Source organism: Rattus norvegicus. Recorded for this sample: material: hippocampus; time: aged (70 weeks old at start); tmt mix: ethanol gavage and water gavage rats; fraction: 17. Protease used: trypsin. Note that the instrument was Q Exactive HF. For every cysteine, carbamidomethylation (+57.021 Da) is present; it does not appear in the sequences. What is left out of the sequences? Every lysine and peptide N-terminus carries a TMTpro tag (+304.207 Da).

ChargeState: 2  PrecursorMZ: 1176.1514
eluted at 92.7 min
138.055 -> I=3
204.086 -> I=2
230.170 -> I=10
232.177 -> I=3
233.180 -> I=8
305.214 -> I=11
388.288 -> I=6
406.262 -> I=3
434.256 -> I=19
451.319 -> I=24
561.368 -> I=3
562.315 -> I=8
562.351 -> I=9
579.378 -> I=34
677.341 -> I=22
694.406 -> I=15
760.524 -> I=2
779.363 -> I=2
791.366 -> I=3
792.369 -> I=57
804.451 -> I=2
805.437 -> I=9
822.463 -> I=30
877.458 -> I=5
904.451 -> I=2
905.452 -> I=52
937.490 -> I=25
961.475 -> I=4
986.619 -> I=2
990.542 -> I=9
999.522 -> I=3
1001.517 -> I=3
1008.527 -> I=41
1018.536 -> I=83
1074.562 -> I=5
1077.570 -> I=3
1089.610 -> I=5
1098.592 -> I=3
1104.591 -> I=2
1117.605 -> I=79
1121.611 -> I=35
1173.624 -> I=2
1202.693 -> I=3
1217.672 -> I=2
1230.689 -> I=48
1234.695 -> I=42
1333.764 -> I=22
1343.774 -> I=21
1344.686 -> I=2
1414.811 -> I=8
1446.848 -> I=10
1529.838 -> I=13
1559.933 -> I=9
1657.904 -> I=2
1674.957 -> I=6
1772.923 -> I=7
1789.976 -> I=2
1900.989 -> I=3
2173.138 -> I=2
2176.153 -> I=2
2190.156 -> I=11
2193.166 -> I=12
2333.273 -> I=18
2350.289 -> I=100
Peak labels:
451.32,y1 +K
579.38,y2 +Q
694.41,y3 +D
822.46,y4 +Q
937.49,y5 +D
1008.53,y6 +A
1121.61,y7 +L
1234.70,y8 +L
1333.76,y9 +V
1446.85,y10 +L
1559.93,y11 +L
1674.96,y12 +D
1789.98,y13 +D
434.26,b1 +E
562.32,b2 +Q
677.34,b3 +D
792.37,b4 +D
905.45,b5 +L
1018.54,b6 +L
1117.61,b7 +V
1230.69,b8 +L
1343.77,b9 +L
1414.81,b10 +A
1529.84,b11 +D
1657.90,b12 +Q
1772.92,b13 +D
1900.99,b14 +Q
561.37,y2-H2O
562.35,y2-NH3
804.45,y4-H2O
805.44,y4-NH3
1104.59,y7-NH3
1217.67,y8-NH3
1001.52,b6-NH3
406.26,a1
877.46,a5
990.54,a6
1089.61,a7
1202.69,a8
305.21,intact tag
Proposed sequence: EQDDLLVLLADQDQK 99%
Mods: only the fixed ones
Chemical formula: C90[13C]14H173N21[15N]4O35
Monoisotopic mass: 2350.2877 Da
Cleavages seen: 14 of 14
Protein match: General vesicular transport factor p115 (Uso1, P41542)
Measured neutral mass: 2350.288 Da
Order not fixed by the main ion series: none